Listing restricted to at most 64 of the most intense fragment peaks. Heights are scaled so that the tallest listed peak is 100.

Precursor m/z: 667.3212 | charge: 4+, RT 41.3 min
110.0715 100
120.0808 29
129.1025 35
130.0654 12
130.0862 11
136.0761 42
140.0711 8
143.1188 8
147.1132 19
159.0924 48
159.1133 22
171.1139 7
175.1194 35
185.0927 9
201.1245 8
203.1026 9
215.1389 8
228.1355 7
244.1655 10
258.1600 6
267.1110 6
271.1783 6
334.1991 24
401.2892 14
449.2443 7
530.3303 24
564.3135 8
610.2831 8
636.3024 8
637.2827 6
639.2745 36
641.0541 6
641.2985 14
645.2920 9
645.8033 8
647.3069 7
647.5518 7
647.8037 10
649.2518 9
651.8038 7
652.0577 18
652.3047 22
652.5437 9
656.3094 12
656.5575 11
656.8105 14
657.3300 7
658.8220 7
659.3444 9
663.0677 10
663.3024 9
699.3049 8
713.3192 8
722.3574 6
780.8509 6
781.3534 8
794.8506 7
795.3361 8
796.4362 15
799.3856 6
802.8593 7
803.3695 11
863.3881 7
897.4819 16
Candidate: ETPYLTHQIFNSYHTEHELLR + a potassium ion in place of a proton (+37.956 Da) (site open) [40%]; another sequence or form [60%]
Neutral mass: 2665.256 Da
Assigned peaks:
110.0715 100 Imm-H
120.0808 29 Imm-F
129.1025 35 ?
130.0654 12 ?
130.0862 11 ?
136.0761 42 Imm-Y
140.0711 8 ?
143.1188 8 ?
147.1132 19 ?
159.0924 48 ?
159.1133 22 ?
171.1139 7 ?
175.1194 35 y1
185.0927 9 ?
201.1245 8 ?
203.1026 9 ?
215.1389 8 ?
228.1355 7 ?
244.1655 10 ?
258.1600 6 ?
267.1110 6 ?
271.1783 6 y2-NH3
334.1991 24 y5 2+
401.2892 14 y3
449.2443 7 y7 2+
530.3303 24 y4
564.3135 8 ?
610.2831 8 ?
636.3024 8 ?
637.2827 6 ?
639.2745 36 ?
641.0541 6 ?
641.2985 14 ?
645.2920 9 ?
645.8033 8 ?
647.3069 7 ?
647.5518 7 ?
647.8037 10 ?
649.2518 9 ?
651.8038 7 ?
652.0577 18 ?
652.3047 22 ?
652.5437 9 ?
656.3094 12 ?
656.5575 11 ?
656.8105 14 ?
657.3300 7 ?
658.8220 7 ?
659.3444 9 ?
663.0677 10 p-NH3 4+
663.3024 9 ?
699.3049 8 ?
713.3192 8 ?
722.3574 6 ?
780.8509 6 ?
781.3534 8 ?
794.8506 7 ?
795.3361 8 ?
796.4362 15 y6
799.3856 6 ?
802.8593 7 ?
803.3695 11 ?
863.3881 7 ?
897.4819 16 y7

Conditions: The enzyme used for digestion was trypsin. Fragmentation was done with HCD.